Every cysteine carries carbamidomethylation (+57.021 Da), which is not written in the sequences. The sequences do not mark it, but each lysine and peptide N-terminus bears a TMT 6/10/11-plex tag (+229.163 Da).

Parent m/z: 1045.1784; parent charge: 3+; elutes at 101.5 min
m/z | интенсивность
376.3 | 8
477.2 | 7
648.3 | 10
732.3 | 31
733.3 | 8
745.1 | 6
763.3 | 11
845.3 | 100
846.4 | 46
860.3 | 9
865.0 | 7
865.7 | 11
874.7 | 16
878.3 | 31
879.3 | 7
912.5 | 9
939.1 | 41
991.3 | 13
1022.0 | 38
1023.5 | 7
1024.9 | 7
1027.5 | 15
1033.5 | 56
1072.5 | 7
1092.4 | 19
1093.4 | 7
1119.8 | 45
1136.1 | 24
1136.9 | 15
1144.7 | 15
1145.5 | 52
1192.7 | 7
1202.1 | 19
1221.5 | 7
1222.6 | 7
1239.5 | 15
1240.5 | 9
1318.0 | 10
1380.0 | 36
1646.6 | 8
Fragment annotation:
376.3  y(1)
477.2  y(2)
648.3  y(4)
732.3  b(4)
733.3  b(4) iso1
763.3  y(5)
845.3  b(5)
846.4  b(5) iso1
860.3  y(6)-H2O
865.7  b(13)-H2O(2+) or b(13)-NH3(2+)
874.7  b(13)(2+)
878.3  y(6)
879.3  y(6) iso1
939.1  b(14)-H2O(2+)
991.3  y(7)
1092.4  y(8)
1093.4  y(8) iso1
1136.1  y(18)-H2O(2+)
1144.7  y(18)(2+)
1221.5  y(9)-H2O
1222.6  y(9)-NH3
1239.5  y(9)
1240.5  y(9) iso1
1380.0  b(22)(2+)
1646.6  b(12)
Best candidate: NFQILPCEDDGQTFFTLDDGNTK
Match probability: 0.99
Mods: only the fixed ones
Bond coverage: 12 of 22
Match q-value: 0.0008
Protein: Growth factor receptor-bound protein 10 (Grb10, Q60760)
Position in protein: 568-590
Order not fixed by the main ion series: N1-I4, P6-Q12, G20-N21

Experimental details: Sample: Mus musculus. Enzyme: trypsin. Acquired with CID fragmentation. Expect fragment mass errors of up to 0.5 m/z.